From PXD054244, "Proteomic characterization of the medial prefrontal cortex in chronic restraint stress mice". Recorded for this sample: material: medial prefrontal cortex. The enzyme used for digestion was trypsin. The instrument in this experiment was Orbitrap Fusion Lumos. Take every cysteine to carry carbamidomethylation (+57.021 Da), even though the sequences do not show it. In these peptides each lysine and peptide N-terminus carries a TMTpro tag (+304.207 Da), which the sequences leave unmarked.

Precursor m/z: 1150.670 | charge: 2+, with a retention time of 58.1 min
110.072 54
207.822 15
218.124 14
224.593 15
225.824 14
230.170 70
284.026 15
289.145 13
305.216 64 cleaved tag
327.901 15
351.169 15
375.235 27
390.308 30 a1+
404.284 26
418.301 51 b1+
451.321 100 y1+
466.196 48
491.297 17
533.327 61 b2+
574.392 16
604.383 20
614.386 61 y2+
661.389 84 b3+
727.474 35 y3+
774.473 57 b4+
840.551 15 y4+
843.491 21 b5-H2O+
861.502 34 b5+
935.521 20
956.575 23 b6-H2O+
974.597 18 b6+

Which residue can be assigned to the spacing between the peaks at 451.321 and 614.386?
The peaks are 163.065 apart, matching tyrosine (Y) with residue mass 163.063.

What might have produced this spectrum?
* IDQISIEELDIIYK (confidence 99%)

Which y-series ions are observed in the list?
y1, y2, y3 and y4.

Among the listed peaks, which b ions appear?
b1, b2, b3, b4, b5 and b6.

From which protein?
Developmentally-regulated GTP-binding protein 1 (Drg1, P32233), residues 250 to 263.

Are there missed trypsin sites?
The peptide contains none.